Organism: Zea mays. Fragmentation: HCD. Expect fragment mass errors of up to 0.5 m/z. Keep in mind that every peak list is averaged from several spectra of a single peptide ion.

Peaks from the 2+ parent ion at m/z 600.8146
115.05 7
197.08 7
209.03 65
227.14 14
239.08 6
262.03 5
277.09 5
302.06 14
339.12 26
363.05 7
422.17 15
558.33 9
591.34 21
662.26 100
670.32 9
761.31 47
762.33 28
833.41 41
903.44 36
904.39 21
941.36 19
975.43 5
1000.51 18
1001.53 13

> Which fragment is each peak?
262.03: y2, 363.05: y3, 422.17: b5-H2O, 591.34: y5, 662.26: y6, 761.31: y7, 762.33: y7 iso1, 903.44: y9, 904.39: y9 iso1, 1000.51: y10, 1001.53: y10 iso1

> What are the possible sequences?
EAPAAVADLTSR
Estimated probability: 99%

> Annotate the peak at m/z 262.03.
The ion y2 accounts for m/z 262.03: the last 2 residues (SR), charge 1+.

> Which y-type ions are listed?
y2, y3, y5, y6, y7, y9 and y10.

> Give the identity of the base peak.
The peak at m/z 662.26 comes from y6, that is, the last 6 residues (ADLTSR), charge 1+.